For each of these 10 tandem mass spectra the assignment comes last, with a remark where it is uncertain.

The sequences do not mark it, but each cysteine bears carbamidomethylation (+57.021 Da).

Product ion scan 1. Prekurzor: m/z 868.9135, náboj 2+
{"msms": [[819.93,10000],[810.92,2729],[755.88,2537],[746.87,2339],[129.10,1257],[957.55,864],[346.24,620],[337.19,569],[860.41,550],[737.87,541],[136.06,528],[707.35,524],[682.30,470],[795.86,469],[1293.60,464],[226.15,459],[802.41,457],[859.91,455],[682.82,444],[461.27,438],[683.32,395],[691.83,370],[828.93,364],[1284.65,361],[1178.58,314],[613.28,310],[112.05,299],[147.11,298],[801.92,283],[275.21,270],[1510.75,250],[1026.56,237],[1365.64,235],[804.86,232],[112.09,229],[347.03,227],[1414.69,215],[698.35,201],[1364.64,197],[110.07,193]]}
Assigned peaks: -
Candidate: none found

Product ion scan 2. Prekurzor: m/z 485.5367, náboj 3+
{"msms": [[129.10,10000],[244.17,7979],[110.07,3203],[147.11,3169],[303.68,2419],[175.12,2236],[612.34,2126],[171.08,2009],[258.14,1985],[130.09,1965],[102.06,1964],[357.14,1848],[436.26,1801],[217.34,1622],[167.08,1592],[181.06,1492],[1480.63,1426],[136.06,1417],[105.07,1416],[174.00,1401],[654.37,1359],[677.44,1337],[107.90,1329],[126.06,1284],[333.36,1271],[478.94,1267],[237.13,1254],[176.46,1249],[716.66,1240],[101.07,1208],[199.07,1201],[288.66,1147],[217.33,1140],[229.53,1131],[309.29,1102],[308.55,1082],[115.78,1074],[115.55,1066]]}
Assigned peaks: -
Candidate: no reliable match

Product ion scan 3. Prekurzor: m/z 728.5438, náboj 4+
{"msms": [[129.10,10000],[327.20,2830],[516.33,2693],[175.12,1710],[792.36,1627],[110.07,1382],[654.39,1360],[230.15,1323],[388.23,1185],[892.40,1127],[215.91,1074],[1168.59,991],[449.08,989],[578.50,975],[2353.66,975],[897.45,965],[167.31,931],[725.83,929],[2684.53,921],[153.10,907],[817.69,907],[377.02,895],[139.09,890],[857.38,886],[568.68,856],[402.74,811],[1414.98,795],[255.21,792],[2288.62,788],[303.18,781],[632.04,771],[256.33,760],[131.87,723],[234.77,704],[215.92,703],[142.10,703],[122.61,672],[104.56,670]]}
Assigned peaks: -
Candidate: no confident match

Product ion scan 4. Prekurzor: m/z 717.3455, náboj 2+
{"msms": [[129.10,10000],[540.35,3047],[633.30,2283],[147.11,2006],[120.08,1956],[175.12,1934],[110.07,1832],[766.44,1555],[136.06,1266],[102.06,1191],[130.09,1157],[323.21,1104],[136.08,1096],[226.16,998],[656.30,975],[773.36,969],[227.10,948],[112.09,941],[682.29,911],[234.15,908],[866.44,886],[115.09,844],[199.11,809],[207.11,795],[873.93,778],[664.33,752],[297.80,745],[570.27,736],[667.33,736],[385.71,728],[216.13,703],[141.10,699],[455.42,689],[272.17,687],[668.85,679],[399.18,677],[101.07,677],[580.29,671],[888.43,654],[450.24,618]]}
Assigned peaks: -
Candidate: unknown

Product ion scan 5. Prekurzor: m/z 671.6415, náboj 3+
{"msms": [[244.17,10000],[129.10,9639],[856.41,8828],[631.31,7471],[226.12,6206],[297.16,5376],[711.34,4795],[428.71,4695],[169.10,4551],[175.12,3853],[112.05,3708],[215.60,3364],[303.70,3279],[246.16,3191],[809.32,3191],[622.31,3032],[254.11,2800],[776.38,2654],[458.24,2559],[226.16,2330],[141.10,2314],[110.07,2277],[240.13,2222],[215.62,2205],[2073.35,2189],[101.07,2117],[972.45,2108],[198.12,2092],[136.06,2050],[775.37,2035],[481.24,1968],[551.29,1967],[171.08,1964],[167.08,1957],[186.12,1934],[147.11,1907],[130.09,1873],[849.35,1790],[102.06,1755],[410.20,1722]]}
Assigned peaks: -
Candidate: no confident match

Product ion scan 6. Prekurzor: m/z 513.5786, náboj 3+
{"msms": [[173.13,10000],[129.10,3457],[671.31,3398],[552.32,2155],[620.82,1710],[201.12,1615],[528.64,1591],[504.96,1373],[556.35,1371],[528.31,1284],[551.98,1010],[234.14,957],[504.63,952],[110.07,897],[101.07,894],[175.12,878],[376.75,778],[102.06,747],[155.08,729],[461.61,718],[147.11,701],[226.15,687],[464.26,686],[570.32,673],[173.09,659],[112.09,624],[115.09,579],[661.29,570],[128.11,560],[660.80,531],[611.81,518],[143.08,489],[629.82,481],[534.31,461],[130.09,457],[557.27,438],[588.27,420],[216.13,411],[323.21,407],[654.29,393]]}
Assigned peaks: -
Candidate: unassigned

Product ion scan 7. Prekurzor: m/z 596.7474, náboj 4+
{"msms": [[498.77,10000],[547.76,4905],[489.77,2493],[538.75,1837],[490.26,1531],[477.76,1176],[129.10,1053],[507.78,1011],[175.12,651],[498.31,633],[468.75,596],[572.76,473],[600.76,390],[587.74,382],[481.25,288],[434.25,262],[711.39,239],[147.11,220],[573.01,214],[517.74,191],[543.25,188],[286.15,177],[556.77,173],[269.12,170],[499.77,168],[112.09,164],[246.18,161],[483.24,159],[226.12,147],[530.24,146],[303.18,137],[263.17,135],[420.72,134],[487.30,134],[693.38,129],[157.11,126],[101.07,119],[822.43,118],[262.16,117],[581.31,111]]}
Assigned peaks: -
Candidate: unidentified

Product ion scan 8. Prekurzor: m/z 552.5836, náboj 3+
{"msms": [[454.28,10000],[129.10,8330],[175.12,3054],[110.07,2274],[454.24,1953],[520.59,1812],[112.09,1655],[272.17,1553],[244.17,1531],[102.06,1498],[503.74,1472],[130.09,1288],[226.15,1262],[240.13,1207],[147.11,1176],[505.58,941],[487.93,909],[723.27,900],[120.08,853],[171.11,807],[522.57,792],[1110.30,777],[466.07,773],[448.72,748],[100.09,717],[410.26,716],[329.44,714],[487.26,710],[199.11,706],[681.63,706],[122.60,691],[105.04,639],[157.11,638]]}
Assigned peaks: -
Candidate: none found

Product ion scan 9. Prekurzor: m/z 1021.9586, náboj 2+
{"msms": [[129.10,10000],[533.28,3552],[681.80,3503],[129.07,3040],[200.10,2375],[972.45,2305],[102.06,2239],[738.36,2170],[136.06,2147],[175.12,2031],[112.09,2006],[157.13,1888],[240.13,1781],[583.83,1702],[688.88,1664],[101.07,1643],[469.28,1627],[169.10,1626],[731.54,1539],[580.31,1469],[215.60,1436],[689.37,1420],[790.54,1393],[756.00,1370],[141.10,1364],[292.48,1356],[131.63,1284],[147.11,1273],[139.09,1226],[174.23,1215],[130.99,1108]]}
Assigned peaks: -
Candidate: unknown

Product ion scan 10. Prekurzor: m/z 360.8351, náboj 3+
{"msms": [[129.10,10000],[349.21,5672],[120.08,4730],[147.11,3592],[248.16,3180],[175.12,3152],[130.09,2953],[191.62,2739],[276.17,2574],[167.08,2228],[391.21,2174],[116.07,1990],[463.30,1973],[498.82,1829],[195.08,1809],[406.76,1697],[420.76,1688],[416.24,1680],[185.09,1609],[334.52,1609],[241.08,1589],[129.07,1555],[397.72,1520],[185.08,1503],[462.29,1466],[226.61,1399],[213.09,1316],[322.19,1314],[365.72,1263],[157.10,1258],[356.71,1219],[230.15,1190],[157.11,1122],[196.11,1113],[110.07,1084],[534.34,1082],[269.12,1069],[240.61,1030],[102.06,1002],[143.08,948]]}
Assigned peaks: -
Candidate: unknown

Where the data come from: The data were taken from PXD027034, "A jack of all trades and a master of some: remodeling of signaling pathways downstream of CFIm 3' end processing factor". Sample species: Homo sapiens. Measurements were performed with Q Exactive HF as the instrument.